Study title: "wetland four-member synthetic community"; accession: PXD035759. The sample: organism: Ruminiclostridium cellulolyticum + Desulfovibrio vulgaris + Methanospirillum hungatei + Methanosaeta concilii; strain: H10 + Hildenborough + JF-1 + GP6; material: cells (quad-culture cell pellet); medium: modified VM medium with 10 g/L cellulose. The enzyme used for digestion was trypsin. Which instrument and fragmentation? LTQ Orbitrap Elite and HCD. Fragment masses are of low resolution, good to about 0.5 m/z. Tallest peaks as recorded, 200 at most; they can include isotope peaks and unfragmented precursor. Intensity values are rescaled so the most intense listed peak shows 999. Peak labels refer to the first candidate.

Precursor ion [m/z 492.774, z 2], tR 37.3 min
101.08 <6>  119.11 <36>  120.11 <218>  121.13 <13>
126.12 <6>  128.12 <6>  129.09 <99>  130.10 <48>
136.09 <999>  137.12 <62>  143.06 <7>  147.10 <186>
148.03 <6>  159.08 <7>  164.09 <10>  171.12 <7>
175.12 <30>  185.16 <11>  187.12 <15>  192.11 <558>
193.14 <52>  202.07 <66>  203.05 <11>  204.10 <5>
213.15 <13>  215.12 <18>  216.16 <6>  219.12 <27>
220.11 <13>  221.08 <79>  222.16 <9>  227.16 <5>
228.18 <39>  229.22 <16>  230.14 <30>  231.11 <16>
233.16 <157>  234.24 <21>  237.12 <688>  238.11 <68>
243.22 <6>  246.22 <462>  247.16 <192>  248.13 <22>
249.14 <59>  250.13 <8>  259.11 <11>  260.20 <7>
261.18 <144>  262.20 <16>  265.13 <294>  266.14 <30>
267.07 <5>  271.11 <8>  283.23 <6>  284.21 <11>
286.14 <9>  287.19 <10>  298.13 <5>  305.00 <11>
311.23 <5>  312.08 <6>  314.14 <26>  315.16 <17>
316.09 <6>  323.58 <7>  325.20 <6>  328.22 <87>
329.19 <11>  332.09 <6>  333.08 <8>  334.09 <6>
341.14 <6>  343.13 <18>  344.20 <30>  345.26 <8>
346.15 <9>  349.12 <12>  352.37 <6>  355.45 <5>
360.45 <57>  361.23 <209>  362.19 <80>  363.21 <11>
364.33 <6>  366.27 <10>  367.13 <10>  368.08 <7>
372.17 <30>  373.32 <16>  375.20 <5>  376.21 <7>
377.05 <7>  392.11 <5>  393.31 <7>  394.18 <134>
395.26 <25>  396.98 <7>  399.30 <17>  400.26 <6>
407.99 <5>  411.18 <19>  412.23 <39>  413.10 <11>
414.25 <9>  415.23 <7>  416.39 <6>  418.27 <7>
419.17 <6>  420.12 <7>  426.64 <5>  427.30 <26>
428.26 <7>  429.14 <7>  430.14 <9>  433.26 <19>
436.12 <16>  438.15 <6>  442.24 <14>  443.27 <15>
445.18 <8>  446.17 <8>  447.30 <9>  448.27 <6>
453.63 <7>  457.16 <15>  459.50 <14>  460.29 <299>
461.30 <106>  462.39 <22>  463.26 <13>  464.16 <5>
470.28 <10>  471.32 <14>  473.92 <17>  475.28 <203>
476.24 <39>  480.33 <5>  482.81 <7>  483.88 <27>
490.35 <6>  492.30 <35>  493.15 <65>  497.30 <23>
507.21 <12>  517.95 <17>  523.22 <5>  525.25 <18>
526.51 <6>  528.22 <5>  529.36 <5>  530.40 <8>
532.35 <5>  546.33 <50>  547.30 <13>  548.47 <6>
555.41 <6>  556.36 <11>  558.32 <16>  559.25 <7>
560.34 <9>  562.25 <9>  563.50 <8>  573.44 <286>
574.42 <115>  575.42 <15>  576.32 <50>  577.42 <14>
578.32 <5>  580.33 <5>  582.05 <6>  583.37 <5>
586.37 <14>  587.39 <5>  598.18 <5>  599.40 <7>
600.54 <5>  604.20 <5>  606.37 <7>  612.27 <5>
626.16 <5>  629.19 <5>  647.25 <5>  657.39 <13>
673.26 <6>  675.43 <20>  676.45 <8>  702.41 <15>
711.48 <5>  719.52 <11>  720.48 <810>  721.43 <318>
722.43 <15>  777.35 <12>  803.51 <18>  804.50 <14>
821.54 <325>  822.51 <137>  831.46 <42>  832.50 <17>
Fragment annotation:
120.11: imm. F
129.09: y1-18
147.10: y1
228.18: y2-18
237.12: a2
246.22: y2
265.13: b2
344.20: y3-17
361.23: y3
394.18: b3-18
395.26: b3-18 isotope
412.23: b3
413.10: b3 isotope
460.29: y4
461.30: y4 isotope
483.88: parent-18^2+
497.30: a4
573.44: y5
574.42: y5 isotope
720.48: y6
721.43: y6 isotope
821.54: y7
822.51: y7 isotope
Best match: YTFIVDVK
Posterior probability: 0.99
PTMs: none
Chemical formula: C48H73N9O13
Calculated mass: 983.5328 Da
Intensity explained: 50%
Protein: Large ribosomal subunit protein uL23 (rplW, B8I7Y1)
Protein's organism: Ruminiclostridium cellulolyticum